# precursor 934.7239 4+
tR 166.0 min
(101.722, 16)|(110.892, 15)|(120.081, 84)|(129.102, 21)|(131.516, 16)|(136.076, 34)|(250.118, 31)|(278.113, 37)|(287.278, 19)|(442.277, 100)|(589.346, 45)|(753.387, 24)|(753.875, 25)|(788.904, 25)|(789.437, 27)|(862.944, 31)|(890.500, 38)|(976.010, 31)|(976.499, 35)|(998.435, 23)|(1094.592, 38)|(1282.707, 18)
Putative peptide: NYIAGFHPHGVLAAGAFLNLC(cam)TESTGFTSLFPGIR (tentative, 60%)
Precursor neutral mass: 3734.866 Da
Fragment annotation: 120.081 imm. F, 136.076 imm. Y, 250.118 a2, 278.113 b2, 442.277 y4, 589.346 y5, 753.387 b15++, 788.904 b16++, 890.500 y8, 976.010 b19++, 1094.592 y10

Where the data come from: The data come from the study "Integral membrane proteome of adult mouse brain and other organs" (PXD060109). Origin (species): Mus musculus. Recorded for this sample: genotype: wild type; material: intestine; extract: integral membrane fraction (carbonate-extracted); time: adult. Proteins were cut into peptides with trypsin.